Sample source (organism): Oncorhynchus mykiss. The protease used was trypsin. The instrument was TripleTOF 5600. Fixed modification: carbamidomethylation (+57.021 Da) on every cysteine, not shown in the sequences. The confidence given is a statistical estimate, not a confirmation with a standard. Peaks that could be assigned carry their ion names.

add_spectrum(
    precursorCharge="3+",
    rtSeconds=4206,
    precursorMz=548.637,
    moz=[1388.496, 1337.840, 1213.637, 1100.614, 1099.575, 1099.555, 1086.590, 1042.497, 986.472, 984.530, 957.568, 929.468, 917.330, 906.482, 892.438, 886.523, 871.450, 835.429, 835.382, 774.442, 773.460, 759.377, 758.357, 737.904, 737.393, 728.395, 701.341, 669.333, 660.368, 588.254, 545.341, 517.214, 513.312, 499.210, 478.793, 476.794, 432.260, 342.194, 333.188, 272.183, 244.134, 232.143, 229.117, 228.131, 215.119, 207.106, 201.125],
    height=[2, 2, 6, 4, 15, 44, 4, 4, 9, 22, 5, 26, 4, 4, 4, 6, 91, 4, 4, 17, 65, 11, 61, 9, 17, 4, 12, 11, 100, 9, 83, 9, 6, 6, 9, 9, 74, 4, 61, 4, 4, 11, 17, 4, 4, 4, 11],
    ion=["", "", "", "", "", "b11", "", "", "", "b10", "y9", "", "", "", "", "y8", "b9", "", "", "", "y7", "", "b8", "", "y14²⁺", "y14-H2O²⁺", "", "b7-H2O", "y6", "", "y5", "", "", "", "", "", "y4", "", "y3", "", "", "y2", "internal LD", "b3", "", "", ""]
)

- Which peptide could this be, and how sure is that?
  GIGSDKEAILDLVTGR
P(correct): 0.99
Alternatives: none found

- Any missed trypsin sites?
  1 altogether: after K6.